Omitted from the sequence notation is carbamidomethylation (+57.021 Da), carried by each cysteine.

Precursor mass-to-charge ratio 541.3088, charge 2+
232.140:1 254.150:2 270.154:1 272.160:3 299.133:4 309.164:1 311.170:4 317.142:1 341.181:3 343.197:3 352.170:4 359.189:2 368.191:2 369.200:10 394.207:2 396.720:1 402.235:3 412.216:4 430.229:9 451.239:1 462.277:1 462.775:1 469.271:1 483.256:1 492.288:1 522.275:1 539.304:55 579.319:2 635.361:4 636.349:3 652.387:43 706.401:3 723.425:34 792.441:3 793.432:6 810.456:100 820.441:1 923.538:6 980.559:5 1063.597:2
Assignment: TGISAIAVHGR
Certainty: almost certain, 99%
Competing matches: none
Mods: none | Molecular formula: C46H80N16O14 | Monoisotopic mass: 1080.6040 Da | Mass error: -0.9 ppm | Source protein: tRNA-dihydrouridine(20) synthase [NAD(P)+]-like (Dus2, Q9D7B1) | Position in protein: 175-185 | Protein's organism: Mus musculus | Measured neutral mass: 1080.603 Da
Explained peaks: 232.140 y(2), 254.150 b(3)-H2O, 270.154 y(5)²⁺, 272.160 b(3), 341.181 b(4)-H2O, 343.197 int SAIA, 352.170 y(3)-NH3, 359.189 b(4), 369.200 y(3), 402.235 a(5), 412.216 b(5)-H2O, 430.229 b(5), 451.239 y(4)-NH3, 462.277 y(9)²⁺, 522.275 y(5)-NH3, 539.304 y(5), 635.361 y(6)-NH3, 652.387 y(6), 706.401 y(7)-NH3, 723.425 y(7), 792.441 y(8)-H2O, 793.432 y(8)-NH3, 810.456 y(8), 923.538 y(9), 980.559 y(10)

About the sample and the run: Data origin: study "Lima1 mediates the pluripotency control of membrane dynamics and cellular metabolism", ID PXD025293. Sample organism: Mus musculus. Sample conditions: treatment: proximity-dependent biotinylation of Lima1 interactors; extract: anti-biotin antibody enrichment of biotinylated peptides. The sample was digested using trypsin. The measurements were made on timsTOF Pro. These are deconvoluted peaks, so an ion of higher charge, the precursor included, can appear at its 1+ m/z.